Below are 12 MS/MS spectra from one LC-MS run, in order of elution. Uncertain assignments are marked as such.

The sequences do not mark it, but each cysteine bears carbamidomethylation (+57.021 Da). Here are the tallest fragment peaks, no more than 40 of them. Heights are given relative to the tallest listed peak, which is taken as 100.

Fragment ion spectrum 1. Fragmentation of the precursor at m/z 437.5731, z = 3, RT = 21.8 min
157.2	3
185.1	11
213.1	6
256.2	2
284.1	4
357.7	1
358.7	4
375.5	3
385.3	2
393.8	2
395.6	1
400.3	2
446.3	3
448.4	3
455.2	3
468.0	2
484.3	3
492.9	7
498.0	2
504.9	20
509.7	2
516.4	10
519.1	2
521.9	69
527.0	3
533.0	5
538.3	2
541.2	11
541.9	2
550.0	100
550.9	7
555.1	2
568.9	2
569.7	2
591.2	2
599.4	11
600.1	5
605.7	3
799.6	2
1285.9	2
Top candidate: LVNGQS(fo)HISLSK
Chance of being right: 0.15
Lower-ranked matches: LVNGQSHISLS(fo)K [0.15]; LVNGQSHISLSK(fo) [0.05]
The peaks do not settle the modification site.
Marked peaks (best match): a(2) at 185.1 | b(2) at 213.1 | y(7)^2 at 400.3 | y(8)-H2O^2 at 455.2 | y(9)^2 at 492.9 | y(10)-H2O^2 or y(10)-NH3^2 at 541.2 | y(10)^2 at 550.0 | y(11)^2 at 599.4

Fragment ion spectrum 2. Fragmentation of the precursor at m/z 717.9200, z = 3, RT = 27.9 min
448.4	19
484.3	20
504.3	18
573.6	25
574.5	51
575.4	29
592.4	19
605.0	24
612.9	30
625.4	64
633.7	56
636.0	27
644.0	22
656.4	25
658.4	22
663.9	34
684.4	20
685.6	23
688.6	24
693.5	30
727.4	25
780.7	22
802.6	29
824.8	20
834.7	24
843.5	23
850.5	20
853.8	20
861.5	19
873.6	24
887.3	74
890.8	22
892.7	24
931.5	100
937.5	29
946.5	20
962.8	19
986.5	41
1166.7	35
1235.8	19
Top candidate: CCYDGACVNN(deam)DETCEQR
Chance of being right: 0.50
Lower-ranked matches: CCYDGACVN(deam)NDETCEQR [0.50]
The peaks do not settle the modification site.
Source protein: Complement C5 (C5, P01031) | Residues: 698-714
Marked peaks (best match): b(3) at 484.3 | y(4) at 592.4 | y(10)^2 at 633.7 | b(5) at 656.4 | y(5) at 693.5 | b(6) at 727.4 | b(7) at 887.3 | y(7) at 937.5 | b(8) at 986.5 | y(9) at 1166.7

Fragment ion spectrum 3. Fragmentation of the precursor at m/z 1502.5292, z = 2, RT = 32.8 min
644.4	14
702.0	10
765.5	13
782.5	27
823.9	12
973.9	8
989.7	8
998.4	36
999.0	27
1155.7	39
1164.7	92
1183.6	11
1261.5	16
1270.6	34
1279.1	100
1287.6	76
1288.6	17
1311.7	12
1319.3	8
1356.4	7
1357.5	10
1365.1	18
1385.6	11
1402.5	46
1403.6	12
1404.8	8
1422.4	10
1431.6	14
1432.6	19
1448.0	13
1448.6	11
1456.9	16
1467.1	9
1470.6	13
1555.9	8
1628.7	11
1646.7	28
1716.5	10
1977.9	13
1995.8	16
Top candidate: CNGDNDCGDFSDEDDCESEPRPPCR as its M+1 isotope
Chance of being right: 0.90
Lower-ranked matches: none close
Mods: only the fixed ones | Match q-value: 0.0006 | Source protein: Complement component C9 (C9, P02748) | Residues: 119-143 | Residues whose order the peaks leave open: C1-N2, G3-D4, N5-D6, C7-D9, F10-D12, E13-D14, C16-E19, P20-R25
Marked peaks: y(6)-NH3 at 765.5 | y(6) at 782.5 | y(13)^2 at 823.9 | y(16)^2 or y(8) at 998.4 | y(19)-H2O^2 at 1155.7 | y(19)^2 at 1164.7 | y(10)-NH3 at 1270.6 | y(21)^2 at 1279.1 | y(10) at 1287.6 | y(10) iso1 at 1288.6 | b(12) at 1357.5 | y(23)^2 at 1365.1 | y(11)-NH3 at 1385.6 | y(11) at 1402.5 | y(11) iso1 at 1403.6 | y(13)-H2O at 1628.7 | y(13) at 1646.7 | b(15) at 1716.5 | y(16)-H2O at 1977.9 | y(16) at 1995.8

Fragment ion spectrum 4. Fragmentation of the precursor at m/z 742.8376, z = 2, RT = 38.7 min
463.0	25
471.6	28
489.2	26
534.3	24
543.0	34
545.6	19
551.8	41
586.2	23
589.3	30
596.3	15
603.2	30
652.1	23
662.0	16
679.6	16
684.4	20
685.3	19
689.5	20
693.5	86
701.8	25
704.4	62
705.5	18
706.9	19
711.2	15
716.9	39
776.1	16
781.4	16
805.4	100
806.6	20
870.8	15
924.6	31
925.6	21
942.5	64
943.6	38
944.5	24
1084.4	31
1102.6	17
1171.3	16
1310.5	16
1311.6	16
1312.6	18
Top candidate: (fo)-APWCHTTNSQVR
Chance of being right: 0.90
Lower-ranked matches: none close
Mods: formylation on the N-terminus | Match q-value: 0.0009 | Source protein: Plasminogen (PLG, P00747) | Residues: 332-343 | Residues whose order the peaks leave open: P2-W3, S9-V11
Marked peaks: y(8)^2 at 471.6 | y(4) at 489.2 | b(4) or y(9)-H2O^2 at 543.0 | y(9)^2 at 551.8 | y(5)-NH3 at 586.2 | y(5) at 603.2 | y(11)-H2O^2 at 684.4 | y(11)^2 at 693.5 | y(6) at 704.4 | y(6) iso1 at 705.5 | b(6) at 781.4 | y(7) at 805.4 | y(7) iso1 at 806.6 | y(8) at 942.5 | y(8) iso1 at 943.6 | y(9) at 1102.6 | b(11) at 1310.5 | b(11) iso1 at 1311.6

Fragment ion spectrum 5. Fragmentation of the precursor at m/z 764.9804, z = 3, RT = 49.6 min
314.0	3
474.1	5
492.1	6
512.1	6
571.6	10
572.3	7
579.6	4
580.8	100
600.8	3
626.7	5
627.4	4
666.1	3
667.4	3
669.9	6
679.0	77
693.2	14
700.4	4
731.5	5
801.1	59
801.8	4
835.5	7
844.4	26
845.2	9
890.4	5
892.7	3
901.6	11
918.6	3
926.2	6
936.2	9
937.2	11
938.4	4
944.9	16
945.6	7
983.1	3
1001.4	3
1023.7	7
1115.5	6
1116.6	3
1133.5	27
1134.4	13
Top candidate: (fo)-SCESNSPFPVHPGTAECCTK
Chance of being right: 0.40
Lower-ranked matches: none close
Marked peaks: b(4)-H2O at 474.1 | b(4) at 492.1 | y(10)-H2O^2 at 571.6 | y(10)^2 at 580.8 | y(12)^2 at 679.0 | b(6) at 693.2 | y(14)^2 at 801.1 | y(15)^2 at 844.4 | y(16)^2 at 901.6 | y(8) at 926.2 | y(17)-H2O^2 or y(17)-NH3^2 at 936.2 | b(8) at 937.2 | b(8) iso1 at 938.4 | y(17)^2 at 944.9 | b(10) at 1133.5 | b(10) iso1 at 1134.4

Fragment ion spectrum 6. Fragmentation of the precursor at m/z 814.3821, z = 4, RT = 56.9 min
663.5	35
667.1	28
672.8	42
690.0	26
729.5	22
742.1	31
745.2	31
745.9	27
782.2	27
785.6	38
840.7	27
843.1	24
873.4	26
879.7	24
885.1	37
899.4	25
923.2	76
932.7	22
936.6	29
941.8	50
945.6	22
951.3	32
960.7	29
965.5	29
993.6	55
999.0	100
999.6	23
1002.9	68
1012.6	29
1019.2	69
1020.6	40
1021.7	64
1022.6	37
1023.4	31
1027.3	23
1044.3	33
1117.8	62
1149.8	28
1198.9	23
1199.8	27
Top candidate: not identified

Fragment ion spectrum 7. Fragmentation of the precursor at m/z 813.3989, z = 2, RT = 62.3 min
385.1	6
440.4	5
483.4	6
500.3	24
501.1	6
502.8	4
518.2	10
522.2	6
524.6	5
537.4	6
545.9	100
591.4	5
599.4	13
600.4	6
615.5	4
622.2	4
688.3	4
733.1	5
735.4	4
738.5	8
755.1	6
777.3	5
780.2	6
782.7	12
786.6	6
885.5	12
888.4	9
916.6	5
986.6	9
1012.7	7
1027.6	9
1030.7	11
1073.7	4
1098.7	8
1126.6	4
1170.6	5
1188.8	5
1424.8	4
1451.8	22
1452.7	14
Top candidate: no peptide assigned

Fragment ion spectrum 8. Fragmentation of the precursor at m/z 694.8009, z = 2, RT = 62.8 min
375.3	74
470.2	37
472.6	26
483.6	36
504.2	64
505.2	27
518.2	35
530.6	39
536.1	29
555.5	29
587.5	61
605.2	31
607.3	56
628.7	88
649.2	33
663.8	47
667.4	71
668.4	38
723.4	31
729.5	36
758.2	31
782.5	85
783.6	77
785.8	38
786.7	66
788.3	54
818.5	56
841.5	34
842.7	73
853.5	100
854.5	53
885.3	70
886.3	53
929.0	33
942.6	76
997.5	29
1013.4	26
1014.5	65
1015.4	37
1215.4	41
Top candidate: (fo)-SEYQADYESLR
Chance of being right: 0.75
Lower-ranked matches: S(fo)EYQADYESLR [0.05]
The peaks do not settle the modification site.
Marked peaks (best match): y(3) at 375.3 | y(4) at 504.2 | y(4) iso1 at 505.2 | b(4)-H2O at 518.2 | b(4) at 536.1 | b(5) at 607.3 | y(5) at 667.4 | y(5) iso1 at 668.4 | y(6) at 782.5 | y(7) at 853.5 | y(7) iso1 at 854.5 | b(7) at 885.3 | b(8)-NH3 at 997.5 | b(8) at 1014.5 | b(8) iso1 at 1015.4

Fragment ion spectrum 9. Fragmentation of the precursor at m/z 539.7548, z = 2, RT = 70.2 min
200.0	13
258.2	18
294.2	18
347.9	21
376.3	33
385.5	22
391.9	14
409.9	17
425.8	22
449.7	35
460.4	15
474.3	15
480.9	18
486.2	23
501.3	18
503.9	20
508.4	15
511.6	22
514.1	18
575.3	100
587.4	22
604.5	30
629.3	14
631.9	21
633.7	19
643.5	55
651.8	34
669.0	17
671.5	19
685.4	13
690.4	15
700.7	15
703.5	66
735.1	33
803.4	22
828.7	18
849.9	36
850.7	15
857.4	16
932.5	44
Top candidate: (fo)-AEFQDALEK
Chance of being right: 0.90
Lower-ranked matches: none close
Mods: formylation on the N-terminus | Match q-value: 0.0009 | Residues whose order the peaks leave open: A1-E2
Marked peaks: y(2)-H2O at 258.2 | b(3) at 376.3 | y(7)^2 at 425.8 | y(4) at 460.4 | b(4)-H2O at 486.2 | y(5) at 575.3 | y(6)-H2O at 685.4 | b(6) at 690.4 | y(6) at 703.5 | b(7) at 803.4 | b(8) at 932.5

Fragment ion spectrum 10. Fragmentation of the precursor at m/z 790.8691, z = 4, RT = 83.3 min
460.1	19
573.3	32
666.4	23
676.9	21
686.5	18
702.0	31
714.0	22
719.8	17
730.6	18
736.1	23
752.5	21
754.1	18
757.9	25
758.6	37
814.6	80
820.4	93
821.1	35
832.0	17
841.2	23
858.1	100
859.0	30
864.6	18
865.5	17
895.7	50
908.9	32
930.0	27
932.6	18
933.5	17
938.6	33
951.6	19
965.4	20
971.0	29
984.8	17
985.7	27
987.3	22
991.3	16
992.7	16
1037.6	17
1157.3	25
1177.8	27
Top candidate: QGYQLIEGN(deam)QVLHSFTAVCQDDGTWHR
Chance of being right: 0.40
Lower-ranked matches: QGYQLIEGNQ(deam)VLHSFTAVCQDDGTWHR [0.10]; Q(deam)GYQLIEGNQVLHSFTAVCQDDGTWHR [0.10]; QGYQLIEGNQVLHSFTAVCQDDGTWHR as its M+1 isotope [0.10]
Marked peaks (best match): b(4)-NH3 at 460.1 | y(18)^3 at 719.8 | y(21)^3 at 820.4 | y(22)^3 or b(15)^2 at 858.1 | y(23)^3 at 895.7 | y(15)^2 or b(16)^2 at 908.9 | y(24)^3 at 938.6 | y(16)^2 at 965.4 | y(25)^3 at 992.7

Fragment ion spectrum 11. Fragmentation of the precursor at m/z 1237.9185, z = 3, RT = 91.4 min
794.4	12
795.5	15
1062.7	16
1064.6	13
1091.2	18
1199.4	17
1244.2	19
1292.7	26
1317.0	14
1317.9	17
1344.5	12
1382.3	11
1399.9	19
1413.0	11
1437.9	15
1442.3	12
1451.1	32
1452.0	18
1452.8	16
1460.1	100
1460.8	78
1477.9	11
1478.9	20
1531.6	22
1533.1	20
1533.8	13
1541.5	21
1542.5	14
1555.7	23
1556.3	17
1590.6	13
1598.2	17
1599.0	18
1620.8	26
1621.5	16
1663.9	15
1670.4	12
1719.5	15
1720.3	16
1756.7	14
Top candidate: (fo)-NVQFNYPHTSVTDVTQNNFHNYFGGSEIVVAGK
Chance of being right: 0.35
Lower-ranked matches: none close
Marked peaks: b(6) at 794.4 | y(20)^2 at 1091.2 | y(22)^2 or b(10)-NH3 at 1199.4 | y(27)-H2O^2 or y(27)-NH3^2 at 1451.1 | y(27)^2 at 1460.1 | y(14)-NH3 at 1460.8 | y(14) at 1477.9 | b(13) at 1531.6 | y(28)^2 at 1541.5 | y(29)^2 at 1598.2 | b(30)^2 at 1719.5

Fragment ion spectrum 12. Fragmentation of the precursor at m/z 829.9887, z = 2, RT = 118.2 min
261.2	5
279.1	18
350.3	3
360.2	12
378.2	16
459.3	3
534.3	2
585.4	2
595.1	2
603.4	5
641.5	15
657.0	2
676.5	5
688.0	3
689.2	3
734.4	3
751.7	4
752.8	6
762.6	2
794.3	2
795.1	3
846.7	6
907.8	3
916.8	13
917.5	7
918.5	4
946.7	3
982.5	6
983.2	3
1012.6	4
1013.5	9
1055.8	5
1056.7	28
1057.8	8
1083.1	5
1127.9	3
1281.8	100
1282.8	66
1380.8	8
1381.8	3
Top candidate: (fo)-HLVPGAPFLLQALVR
Chance of being right: 0.30
Lower-ranked matches: none close
Marked peaks: b(2)-H2O at 261.2 | b(2) at 279.1 | a(3) at 350.3 | b(3)-H2O at 360.2 | b(3) at 378.2 | b(6)-H2O at 585.4 | b(6) at 603.4 | y(12)^2 at 641.5 | y(9) at 1056.7 | y(9) iso1 at 1057.8 | y(12) at 1281.8 | y(12) iso1 at 1282.8 | y(13) at 1380.8 | y(13) iso1 at 1381.8

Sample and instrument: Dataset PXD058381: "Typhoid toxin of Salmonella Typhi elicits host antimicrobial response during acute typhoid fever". The sample originates from Homo sapiens. Cleavage enzyme: trypsin. Fragmentation was carried out by CID, with LTQ Orbitrap Elite as the instrument. Fragments were measured at unit resolution, so match them within 0.5 m/z.